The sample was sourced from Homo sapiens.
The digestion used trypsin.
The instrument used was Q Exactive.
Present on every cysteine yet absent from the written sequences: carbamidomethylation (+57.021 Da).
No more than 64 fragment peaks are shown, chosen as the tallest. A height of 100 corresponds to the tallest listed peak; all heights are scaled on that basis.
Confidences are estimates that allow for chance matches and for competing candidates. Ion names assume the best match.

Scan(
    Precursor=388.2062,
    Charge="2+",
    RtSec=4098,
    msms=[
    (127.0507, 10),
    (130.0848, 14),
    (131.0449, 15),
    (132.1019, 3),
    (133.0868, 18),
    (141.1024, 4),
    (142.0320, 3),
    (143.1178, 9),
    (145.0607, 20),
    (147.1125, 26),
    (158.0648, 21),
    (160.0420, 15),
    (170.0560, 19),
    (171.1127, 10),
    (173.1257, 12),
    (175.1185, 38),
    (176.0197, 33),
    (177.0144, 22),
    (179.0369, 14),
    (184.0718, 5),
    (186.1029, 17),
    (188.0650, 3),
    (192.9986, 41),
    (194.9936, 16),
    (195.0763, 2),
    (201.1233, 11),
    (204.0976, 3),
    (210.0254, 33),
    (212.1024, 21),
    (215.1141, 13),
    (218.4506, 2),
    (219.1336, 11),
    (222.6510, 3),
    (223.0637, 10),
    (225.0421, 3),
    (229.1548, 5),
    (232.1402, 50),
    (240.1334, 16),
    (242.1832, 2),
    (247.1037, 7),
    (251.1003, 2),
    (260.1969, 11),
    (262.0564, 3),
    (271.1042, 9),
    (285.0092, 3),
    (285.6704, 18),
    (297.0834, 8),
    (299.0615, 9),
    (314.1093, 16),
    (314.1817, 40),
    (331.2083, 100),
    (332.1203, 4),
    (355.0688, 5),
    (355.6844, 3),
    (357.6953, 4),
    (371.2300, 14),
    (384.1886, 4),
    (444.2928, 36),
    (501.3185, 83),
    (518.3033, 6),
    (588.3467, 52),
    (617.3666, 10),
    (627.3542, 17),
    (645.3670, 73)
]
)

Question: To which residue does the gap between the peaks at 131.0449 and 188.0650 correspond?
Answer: The gap amounts to 57.0201; the matching residue is glycine (G) at residue mass 57.0215.

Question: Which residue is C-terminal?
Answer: R, arginine.

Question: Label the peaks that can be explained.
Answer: 175.1185 y_1 +R, 232.1402 y_2 +G, 331.2083 y_3 +V, 444.2928 y_4 +L, 222.6510 y_4++, 501.3185 y_5 +G, 588.3467 y_6 +S, 645.3670 y_7 +G, 131.0449 b_1 +(carb)-S, 188.0650 b_2 +G, 332.1203 b_4 +SG, 215.1141 y_2-NH3, 314.1817 y_3-NH3, 285.6704 y_6-H2O++, 627.3542 y_7-H2O, 170.0560 b_2-H2O, 314.1093 b_4-H2O, 247.1037 a_3, 127.0507 internal GS-H2O, 143.1178 internal GL-CO, 145.0607 internal GS, 171.1127 internal GL

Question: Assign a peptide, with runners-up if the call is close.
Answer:
- (carb)-SGSGLVGR (probable)

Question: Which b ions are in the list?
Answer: b1, b2 and b4.